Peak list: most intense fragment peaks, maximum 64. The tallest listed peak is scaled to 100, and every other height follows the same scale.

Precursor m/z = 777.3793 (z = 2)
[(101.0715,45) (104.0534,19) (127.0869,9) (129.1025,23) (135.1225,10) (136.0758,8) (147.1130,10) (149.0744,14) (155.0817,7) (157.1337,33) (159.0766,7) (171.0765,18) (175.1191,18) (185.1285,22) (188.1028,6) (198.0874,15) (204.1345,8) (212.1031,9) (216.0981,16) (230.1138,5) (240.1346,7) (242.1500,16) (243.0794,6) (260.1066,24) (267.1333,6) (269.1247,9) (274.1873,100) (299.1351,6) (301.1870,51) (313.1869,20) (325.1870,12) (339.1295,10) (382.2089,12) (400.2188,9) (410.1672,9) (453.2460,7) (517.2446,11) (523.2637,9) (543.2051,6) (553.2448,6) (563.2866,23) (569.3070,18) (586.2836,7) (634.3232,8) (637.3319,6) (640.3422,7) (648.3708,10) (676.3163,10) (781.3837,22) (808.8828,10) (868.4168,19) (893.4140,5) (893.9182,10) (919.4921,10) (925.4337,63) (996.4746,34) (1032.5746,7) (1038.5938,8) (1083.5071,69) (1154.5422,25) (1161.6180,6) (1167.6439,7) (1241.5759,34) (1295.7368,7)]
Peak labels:
mz,ion
175.1191,y1
274.1873,y2
637.3319,y5
781.3837,y7
868.4168,y8
925.4337,y9
996.4746,y10
1083.5071,y11
1154.5422,y12
1241.5759,y13
185.1285,b2
313.1869,b3
400.2188,b4
676.3163,y14-H2O²⁺
382.2089,b4-H2O
453.2460,b5-H2O
157.1337,a2
159.0766,int. SA
188.1028,int. QS-CO
198.0874,int. QS-H2O
212.1031,int. ASA-H2O
216.0981,int. QS
230.1138,int. ASA
242.1500,int. LQ
101.0715,imm(Q)
Best match: ALQSASAGSGSFTDVR
Est. probability: 0.99
Next best: none
Mass error: -2.6 ppm | Intensity explained: 58% | Cleavages seen: 11 of 15 | Protein match: Fibronectin (Fn1, P11276) | Position in protein: 275-290 | Protein's organism: Mus musculus | Neutral mass: 1552.744 Da

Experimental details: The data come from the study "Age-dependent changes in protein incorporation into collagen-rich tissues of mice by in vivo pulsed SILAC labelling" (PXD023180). This sample is of Mus musculus origin. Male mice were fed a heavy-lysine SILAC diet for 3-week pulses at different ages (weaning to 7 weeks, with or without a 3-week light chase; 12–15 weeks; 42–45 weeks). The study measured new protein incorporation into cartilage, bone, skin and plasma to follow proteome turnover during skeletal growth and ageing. The peptides result from digestion with trypsin. Peptide fragmentation: HCD.